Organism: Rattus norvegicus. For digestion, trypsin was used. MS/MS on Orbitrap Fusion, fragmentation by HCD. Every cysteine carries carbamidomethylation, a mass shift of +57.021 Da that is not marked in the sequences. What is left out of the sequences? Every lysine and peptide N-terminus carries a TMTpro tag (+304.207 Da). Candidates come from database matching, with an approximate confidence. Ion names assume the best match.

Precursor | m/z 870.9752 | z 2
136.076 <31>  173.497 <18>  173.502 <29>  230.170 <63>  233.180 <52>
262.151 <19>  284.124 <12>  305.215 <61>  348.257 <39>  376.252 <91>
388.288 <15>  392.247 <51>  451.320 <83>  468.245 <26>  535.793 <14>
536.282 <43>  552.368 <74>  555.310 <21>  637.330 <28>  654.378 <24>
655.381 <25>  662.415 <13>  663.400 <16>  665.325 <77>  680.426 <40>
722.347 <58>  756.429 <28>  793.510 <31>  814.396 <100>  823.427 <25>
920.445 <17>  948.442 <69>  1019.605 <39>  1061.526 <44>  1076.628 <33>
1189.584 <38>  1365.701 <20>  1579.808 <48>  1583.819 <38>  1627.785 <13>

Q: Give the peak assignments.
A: 451.320 y1 +K, 552.368 y2 +T, 680.426 y3 +Q, 793.510 y4 +L, 1019.605 y6 +PE, 1076.628 y7 +G, 1365.701 y9 +CE, 376.252 b1 +A, 536.282 b2 +C, 665.325 b3 +E, 722.347 b4 +G, 948.442 b6 +PE, 1061.526 b7 +L, 1189.584 b8 +Q, 662.415 y3-18, 663.400 y3-17, 348.257 a1, 637.330 a3, 920.445 a6, 284.124 int. EGP, 468.245 int. PELQ, 305.215 cleaved tag

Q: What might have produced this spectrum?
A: ACEGPELQTK (confidence 0.99)

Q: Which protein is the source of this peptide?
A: Adhesion G protein-coupled receptor B2 (Adgrb2, D3ZN99), residues 390 to 399.